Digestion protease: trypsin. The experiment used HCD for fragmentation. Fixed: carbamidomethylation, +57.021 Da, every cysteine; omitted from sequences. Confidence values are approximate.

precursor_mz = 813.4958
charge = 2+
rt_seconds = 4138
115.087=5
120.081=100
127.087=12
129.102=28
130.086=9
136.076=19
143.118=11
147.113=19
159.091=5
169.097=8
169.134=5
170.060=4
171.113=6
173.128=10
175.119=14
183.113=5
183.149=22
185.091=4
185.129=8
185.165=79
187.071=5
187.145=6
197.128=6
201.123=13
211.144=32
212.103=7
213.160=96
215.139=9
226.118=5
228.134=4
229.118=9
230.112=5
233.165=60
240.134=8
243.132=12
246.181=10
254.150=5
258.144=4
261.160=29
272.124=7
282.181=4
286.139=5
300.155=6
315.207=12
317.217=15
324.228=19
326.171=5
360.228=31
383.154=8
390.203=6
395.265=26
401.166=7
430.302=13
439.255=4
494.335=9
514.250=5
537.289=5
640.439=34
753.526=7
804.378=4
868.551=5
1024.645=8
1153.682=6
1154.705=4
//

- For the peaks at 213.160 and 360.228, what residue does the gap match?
  The residue matching the gap of 147.068 is phenylalanine (F), residue mass 147.068.

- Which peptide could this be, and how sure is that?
  #1 VIFIEGVDIPIIAVK - 99%

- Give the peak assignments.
  y1 147.113; y2 246.181; y3 317.217; y4 430.302; y6 640.439; y7 753.526; y8 868.551; y10 1024.645; y11 1153.682; b2 213.160; b3 360.228; y1-H2O 129.102; y1-NH3 130.086; a2 185.165; int AV-CO 143.118; int AV 171.113; int IP-CO 183.149; int IA 185.129; int EG 187.071; int DI-CO 201.123; int IP 211.144; int IE-CO 215.139; int DI 229.118; int IF-CO 233.165; int IE 243.132; int IF 261.160; int GVD 272.124; int EGV 286.139; int IEG 300.155; int IPI 324.228; int DIP 326.171; int FIE 390.203; int PIIA 395.265; int EGVD 401.166; int DIPI 439.255; int PIIAV 494.335; imm(F) 120.081